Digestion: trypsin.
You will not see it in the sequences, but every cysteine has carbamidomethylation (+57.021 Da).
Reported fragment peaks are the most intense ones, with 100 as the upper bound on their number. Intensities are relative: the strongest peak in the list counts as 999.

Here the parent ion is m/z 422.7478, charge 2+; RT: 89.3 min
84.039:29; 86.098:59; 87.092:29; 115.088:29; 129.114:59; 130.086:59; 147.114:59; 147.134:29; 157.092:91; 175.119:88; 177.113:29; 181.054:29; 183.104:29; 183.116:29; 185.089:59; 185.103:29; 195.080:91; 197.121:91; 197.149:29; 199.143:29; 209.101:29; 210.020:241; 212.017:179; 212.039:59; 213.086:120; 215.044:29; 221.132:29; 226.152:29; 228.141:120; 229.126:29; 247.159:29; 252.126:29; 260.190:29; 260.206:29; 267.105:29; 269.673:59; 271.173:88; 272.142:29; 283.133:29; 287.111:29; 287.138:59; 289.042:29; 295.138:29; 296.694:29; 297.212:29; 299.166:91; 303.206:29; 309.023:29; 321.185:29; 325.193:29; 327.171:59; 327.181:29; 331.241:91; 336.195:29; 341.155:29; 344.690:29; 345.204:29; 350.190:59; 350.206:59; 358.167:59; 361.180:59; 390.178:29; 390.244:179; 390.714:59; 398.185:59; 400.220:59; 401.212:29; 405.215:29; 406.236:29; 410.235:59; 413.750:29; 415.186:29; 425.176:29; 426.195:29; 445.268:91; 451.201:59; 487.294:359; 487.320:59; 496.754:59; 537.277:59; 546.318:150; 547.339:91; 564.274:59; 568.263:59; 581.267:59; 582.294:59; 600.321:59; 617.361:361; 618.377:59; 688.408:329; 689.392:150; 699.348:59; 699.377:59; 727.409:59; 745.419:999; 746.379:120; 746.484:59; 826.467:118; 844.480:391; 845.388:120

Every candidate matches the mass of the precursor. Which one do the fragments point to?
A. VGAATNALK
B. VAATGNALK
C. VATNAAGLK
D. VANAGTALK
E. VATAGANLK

Answer: A, VGAATNALK.

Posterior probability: 0.99
Assigned peaks: 86.098 immonium L/I | 130.086 y1-NH3+ | 147.114 y1+ | 157.092 b2+ | 228.141 b3+ | 260.190 y2+ | 271.173 a4+ | 287.138 internal-ATN | 299.166 b4+ | 331.241 y3+ | 336.195 y7-NH3++ | 344.690 y7++ | 358.167 internal-AATN | 400.220 b5+ | 413.750 prec-H2O++ | 445.268 y4+ | 546.318 y5+ | 568.263 b7-NH3+ | 600.321 y6-NH3+ | 617.361 y6+ | 688.408 y7+ | 727.409 y8-H2O+ | 745.419 y8+ | 844.480 prec+